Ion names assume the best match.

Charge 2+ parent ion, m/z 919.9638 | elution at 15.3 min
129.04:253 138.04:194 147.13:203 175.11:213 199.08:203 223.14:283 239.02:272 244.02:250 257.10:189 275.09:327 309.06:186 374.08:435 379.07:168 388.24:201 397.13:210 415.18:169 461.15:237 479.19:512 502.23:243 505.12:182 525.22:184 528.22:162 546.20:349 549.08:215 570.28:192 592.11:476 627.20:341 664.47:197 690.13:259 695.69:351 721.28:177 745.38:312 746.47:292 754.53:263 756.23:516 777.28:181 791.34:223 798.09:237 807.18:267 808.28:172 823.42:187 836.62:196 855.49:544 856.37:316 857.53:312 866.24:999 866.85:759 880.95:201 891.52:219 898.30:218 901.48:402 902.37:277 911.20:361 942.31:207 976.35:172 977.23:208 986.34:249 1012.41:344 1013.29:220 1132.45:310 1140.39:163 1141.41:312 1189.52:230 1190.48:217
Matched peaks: 175.11 is y1, 502.23 is y4, 1132.45 is y9, 807.18 is y13²⁺, 570.28 is b5, 836.62 is b7, 199.08 is a2, 911.20 is precursor-H2O²⁺
Peptide matches:
- LLQSQHEEQMLAQQR (95%)
PTMs: none
Calculated monoisotopic mass: 1837.9105 Da
Share of listed intensity explained: 11%
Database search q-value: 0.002
From protein: EG:BACR25B3.9 protein (Klp3A, Q9XZ29)
Species: Drosophila melanogaster
Observed mass: 1837.913 Da
Order not shown by the fragments: Q3-Q5, E8-L11, A12-Q14

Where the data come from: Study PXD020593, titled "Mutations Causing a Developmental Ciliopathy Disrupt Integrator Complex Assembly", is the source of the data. Species in the dataset: Drosophila melanogaster and Homo sapiens. Experimental condition: strain: S2. Digestion: trypsin. The instrument was Orbitrap Fusion. Expect fragment mass errors of up to 0.5 m/z.